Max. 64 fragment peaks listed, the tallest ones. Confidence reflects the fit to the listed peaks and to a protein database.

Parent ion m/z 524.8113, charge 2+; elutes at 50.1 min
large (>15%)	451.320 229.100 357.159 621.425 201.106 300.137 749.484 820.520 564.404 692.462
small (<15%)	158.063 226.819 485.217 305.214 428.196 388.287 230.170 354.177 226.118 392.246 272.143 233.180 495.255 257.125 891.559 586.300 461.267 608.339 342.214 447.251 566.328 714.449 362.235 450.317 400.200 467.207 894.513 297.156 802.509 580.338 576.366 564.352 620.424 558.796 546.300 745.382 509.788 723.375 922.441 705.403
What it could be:
- MPQAGLK(+304.21) (0.65)
- MPQALGK(+304.21) (0.10)
- something else (0.25)
Two adjacent residues could be the other way round.
Precursor neutral mass: 1047.608 Da
Interpreted peaks, assuming the first:
451.320: y(1)
229.100: b(2)
357.159: b(3)
621.425: y(3)
201.106: a(2)
820.520: y(5)
564.404: y(2)
692.462: y(4)
485.217: b(5)
305.214: whole tag
428.196: b(4)
354.177: internal PQAG
226.118: internal PQ
257.125: internal QAG
400.200: a(4)
467.207: b(5)-H2O
297.156: internal PQA

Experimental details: Digestion of the proteins employed trypsin. Spectra were acquired on Orbitrap Fusion Lumos.